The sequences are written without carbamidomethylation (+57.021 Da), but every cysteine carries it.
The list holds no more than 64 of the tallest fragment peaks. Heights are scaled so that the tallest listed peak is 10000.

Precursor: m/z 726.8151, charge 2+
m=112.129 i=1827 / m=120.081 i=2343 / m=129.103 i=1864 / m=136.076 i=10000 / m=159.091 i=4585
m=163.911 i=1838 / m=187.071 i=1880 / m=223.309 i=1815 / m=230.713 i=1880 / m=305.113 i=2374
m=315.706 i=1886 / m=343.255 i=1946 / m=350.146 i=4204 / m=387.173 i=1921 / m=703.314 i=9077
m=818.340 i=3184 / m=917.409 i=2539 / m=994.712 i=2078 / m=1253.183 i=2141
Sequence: GEYWVDPNQGCK
Confidence: 0.90
Alternative assignments: none in contention
Modifications: only the fixed ones; Molecular formula: C63H89N17O21S; Precursor error: +1.2 ppm; Matched intensity: 56%; Cleavages seen: 4 of 11; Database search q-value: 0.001; Species: Homo sapiens; Stretches of unproven order: G1-E2, Y3-W4, P7-K12
Peak labels:
129.103,y1-H2O+
136.076,immonium Y
159.091,immonium W
187.071,b2+
703.314,y6+
818.340,y7+
917.409,y8+

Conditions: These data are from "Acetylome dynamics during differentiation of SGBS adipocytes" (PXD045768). The sample analysed here came from Homo sapiens. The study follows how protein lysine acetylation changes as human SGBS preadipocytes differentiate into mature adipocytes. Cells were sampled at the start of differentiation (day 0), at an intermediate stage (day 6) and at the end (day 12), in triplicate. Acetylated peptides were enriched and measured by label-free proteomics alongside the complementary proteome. Digestion protease: trypsin. Instrument for these spectra: Q Exactive HF.